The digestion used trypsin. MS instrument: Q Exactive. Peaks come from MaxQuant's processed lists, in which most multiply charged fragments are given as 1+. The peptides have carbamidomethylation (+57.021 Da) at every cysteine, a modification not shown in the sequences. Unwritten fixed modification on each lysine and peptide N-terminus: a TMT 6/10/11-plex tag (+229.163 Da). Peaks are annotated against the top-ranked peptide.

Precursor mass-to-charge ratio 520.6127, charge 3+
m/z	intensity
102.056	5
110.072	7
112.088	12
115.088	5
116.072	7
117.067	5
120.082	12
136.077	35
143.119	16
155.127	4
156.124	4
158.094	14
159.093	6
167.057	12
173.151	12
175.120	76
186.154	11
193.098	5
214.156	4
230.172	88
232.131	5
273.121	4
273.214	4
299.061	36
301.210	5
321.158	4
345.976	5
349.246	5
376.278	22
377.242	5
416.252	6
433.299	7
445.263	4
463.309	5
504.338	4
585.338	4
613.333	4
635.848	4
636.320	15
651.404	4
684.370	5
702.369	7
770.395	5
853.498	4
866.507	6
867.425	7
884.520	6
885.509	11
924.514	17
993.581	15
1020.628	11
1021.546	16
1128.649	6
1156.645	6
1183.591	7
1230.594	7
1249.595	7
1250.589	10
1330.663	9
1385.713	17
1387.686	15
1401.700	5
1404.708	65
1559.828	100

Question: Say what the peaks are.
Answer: immonium R-NH3 at 112.088; immonium F at 120.082; immonium Y at 136.077; y1-NH3 at 158.094; y1 at 175.120; cleaved tag at 230.172; y2-NH3 at 273.121; a1 at 349.246; b1 at 377.242; b2-H2O at 416.252; b7++ at 635.848; b4 at 636.320; y5 at 924.514; b5 at 993.581; a6 at 1128.649; b6 at 1156.645; y8 at 1183.591; b8 at 1385.713; precursor at 1559.828

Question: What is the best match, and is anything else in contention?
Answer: FGSDKYNDR (confidence 0.98)

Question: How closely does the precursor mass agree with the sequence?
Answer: Against the calculated m/z of 520.6121, the error is +1.1 ppm.

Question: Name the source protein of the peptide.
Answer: OmpA family protein (H16_A0788, Q0KDI6), residues 141 to 149.